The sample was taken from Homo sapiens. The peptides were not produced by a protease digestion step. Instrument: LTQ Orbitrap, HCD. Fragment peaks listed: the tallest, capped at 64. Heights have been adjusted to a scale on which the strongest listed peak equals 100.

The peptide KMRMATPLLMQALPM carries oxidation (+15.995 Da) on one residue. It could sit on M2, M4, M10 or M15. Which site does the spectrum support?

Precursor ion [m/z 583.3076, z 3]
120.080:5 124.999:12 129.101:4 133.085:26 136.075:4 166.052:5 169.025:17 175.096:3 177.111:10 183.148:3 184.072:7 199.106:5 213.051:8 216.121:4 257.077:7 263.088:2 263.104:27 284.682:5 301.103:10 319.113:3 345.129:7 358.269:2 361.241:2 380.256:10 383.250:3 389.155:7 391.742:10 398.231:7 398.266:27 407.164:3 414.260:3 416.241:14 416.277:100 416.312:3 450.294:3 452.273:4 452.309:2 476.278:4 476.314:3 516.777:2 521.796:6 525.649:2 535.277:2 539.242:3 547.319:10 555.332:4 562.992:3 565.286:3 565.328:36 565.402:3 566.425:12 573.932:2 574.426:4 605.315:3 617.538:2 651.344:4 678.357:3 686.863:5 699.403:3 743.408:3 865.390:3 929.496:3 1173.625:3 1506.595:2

Answer: M15 (KMRMATPLLMQALPM[Oxidation]). Putting the modification on M15 matches y1 at 166.052, y2 at 263.104 and b12^2 at 686.863; putting it on M10 does not. The ions y2 at 263.104, b9^2 at 521.796 and b12^2 at 686.863 fit M15 and not M4. Looking at y2 at 263.104, b3 at 416.241 and b9^2 at 521.796, the match is with M15, not with M2.

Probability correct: 99%
Fragment matches: 263.104 y2 | 416.241 b3 | 398.231 b3-H2O | 521.796 b9^2 | 686.863 b12^2 | 199.106 y2-CH4SO | 166.052 y1 | 651.344 b11^2 | 743.408 b13^2 | 1173.625 b10 | 929.496 b8